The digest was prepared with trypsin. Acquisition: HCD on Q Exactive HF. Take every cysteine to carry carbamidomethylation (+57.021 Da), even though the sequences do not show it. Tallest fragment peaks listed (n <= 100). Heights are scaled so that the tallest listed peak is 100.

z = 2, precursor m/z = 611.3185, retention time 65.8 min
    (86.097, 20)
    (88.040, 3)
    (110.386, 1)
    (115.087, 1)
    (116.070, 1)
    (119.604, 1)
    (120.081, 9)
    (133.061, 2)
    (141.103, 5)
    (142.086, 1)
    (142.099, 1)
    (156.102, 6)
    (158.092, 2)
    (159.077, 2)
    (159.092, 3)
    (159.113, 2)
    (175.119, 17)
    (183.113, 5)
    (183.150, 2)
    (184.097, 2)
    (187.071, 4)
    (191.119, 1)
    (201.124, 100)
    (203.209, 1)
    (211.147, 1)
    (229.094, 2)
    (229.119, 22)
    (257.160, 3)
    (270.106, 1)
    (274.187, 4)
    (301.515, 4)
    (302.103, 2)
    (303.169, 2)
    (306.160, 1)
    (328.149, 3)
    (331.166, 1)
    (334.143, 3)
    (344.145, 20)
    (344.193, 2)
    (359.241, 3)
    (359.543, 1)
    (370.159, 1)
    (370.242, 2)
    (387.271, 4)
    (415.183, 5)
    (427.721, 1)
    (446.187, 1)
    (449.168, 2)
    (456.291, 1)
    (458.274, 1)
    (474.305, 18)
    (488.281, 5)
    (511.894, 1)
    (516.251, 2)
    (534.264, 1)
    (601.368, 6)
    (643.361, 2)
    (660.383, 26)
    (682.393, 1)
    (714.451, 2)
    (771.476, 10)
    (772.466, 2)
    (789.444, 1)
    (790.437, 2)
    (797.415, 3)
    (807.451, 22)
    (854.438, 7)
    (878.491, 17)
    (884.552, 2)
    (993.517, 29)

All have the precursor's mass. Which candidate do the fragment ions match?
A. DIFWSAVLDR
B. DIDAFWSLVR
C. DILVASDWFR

B

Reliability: 99%
Fragment annotation: 86.097 is imm L/I, 88.040 is a1, 120.081 is imm F, 158.092 is y1-NH3, 159.077 is int. DA-CO, 159.092 is imm W, 175.119 is y1, 187.071 is int. DA, 201.124 is a2, 229.119 is b2, 257.160 is y2-NH3, 274.187 is y2, 344.145 is b3, 370.242 is y3-NH3, 387.271 is y3, 415.183 is b4, 456.291 is y4-H2O, 474.305 is y4, 643.361 is y5-NH3, 660.383 is y5, 789.444 is y6-H2O, 807.451 is y6, 878.491 is y7, 993.517 is y8